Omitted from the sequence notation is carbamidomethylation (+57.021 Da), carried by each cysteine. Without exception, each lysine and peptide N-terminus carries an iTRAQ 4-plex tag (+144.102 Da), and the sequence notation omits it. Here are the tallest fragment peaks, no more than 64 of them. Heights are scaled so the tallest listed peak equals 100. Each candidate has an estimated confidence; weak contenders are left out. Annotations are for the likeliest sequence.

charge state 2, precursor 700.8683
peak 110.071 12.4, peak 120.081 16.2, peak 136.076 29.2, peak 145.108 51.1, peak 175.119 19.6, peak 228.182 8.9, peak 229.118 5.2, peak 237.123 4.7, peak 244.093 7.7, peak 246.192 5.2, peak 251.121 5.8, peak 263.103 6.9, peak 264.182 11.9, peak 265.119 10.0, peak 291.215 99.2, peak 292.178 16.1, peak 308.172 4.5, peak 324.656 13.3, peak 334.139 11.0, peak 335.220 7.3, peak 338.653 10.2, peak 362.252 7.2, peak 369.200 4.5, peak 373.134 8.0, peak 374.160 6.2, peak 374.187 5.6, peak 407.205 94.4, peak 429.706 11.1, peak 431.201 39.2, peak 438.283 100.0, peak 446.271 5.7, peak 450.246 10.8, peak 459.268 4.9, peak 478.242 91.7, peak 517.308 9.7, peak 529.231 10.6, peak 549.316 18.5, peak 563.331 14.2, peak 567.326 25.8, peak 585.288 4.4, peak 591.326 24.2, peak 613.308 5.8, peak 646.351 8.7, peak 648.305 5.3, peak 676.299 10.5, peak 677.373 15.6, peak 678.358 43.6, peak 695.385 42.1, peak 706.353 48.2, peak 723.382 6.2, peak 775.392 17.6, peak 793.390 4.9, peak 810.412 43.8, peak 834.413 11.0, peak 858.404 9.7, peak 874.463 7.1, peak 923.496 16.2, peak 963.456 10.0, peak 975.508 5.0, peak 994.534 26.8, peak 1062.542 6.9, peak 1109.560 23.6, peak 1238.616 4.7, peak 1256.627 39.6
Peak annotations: 291.215 (y1 +K), 438.283 (y2 +F), 567.326 (y3 +E), 695.385 (y4 +Q), 810.412 (y5 +D), 923.496 (y6 +I), 994.534 (y7 +A), 1109.560 (y8 +D), 292.178 (b1 +F), 407.205 (b2 +D), 478.242 (b3 +A), 591.326 (b4 +I), 706.353 (b5 +D), 834.413 (b6 +Q), 963.456 (b7 +E), 549.316 (y3-H2O), 677.373 (y4-H2O), 678.358 (y4-NH3), 793.390 (y5-NH3), 264.182 (a1), 450.246 (a3), 563.331 (a4), 229.118 (internal ID), 244.093 (internal DQ), 373.134 (internal DQE), 120.081 (imm F), 145.108 (intact tag)
Top hit: FDAIDQEFK
Match confidence: near certain
Alternatives: none
PTMs: only the fixed ones
Calculated monoisotopic mass: 1399.7227 Da
Mass error: -0.5 ppm
Taxon: Mus musculus

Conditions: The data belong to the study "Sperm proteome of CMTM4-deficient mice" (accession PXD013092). This one is from Mus musculus. Cmtm4 knockout mice made by CRISPR-Cas9 show male infertility. Sperm proteins from pooled knockout and wild-type mice were compared by iTRAQ-labelled quantitative proteomics. The protease used was trypsin. What were the spectra measured on? Q Exactive.